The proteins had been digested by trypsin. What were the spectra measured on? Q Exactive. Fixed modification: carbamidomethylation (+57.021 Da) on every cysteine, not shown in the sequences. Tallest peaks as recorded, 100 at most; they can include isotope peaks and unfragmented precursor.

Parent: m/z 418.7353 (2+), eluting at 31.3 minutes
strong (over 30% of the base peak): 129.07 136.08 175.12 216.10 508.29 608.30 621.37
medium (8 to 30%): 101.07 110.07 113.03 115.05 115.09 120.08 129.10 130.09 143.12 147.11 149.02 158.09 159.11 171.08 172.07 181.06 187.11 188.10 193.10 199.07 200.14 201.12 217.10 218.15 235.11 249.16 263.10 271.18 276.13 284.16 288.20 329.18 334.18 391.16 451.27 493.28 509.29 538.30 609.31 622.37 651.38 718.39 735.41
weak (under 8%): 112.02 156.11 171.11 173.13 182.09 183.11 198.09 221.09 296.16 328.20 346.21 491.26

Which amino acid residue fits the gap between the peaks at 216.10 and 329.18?
The two peaks differ by 113.08; this matches leucine or isoleucine (L/I), residue mass 113.08.

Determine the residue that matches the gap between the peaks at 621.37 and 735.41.
Peak-to-peak difference 114.04; matches asparagine (N), residue mass 114.04.

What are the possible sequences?
TNIGYIR (0.99)

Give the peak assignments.
y1 at 175.12 | y2 at 288.20 | y3 at 451.27 | y4 at 508.29 | y5 at 621.37 | y6 at 735.41 | b2 at 216.10 | b3 at 329.18 | y1-NH3 at 158.09 | y2-NH3 at 271.18 | y4-NH3 at 491.26 | y6-NH3 at 718.39 | b2-H2O at 198.09 | b2-NH3 at 199.07 | a2 at 188.10 | int IG-CO at 143.12 | int IG at 171.11 | int GY-CO at 193.10 | int GY at 221.09 | int IGY at 334.18 | imm Y at 136.08 | b2 M+1 at 217.10 | y4 M+1 at 509.29 | y5 M+1 at 622.37

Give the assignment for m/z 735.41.
The m/z 735.41 peak is y6, meaning the last 6 residues (NIGYIR), charge 1+.

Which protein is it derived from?
ATP synthase subunit beta (atpD, Q31KS4), residues 8 to 14.

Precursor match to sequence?
That is an error of +1.0 ppm, since the calculated m/z is 418.7349.

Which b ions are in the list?
b2 and b3.